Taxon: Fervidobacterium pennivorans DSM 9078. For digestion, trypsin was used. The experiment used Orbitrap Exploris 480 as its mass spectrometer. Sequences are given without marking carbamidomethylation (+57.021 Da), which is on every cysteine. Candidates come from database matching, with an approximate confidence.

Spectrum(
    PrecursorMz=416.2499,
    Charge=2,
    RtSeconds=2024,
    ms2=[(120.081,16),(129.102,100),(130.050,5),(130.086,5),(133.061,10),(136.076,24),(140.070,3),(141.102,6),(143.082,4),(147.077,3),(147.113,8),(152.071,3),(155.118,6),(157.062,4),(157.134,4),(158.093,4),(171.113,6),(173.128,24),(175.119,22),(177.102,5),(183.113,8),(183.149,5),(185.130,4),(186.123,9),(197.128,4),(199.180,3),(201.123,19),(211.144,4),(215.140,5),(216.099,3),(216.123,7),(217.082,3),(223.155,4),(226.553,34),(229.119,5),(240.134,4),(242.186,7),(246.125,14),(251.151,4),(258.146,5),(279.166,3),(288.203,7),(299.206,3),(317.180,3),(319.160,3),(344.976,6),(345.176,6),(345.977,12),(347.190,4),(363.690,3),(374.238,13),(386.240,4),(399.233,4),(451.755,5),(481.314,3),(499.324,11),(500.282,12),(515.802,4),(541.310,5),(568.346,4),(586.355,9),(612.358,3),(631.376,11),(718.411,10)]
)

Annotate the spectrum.
y1 +N (133.061) | y3 +KI (374.238) | y6 +SGL (631.376) | y7 +S (718.411) | b2 +LS (201.123) | b4 +SG (345.176) | b6 +LK (586.355) | y2-NH3 (229.119) | b2-H2O (183.113) | b6-H2O (568.346) | a2 (173.128) | a4 (317.180) | int. SGL-H2O (240.134) | int. SGL (258.146) | int. GLK (299.206) | int. SGLK (386.240)

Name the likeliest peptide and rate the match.
LSSGLKIN
Probability correct: 99%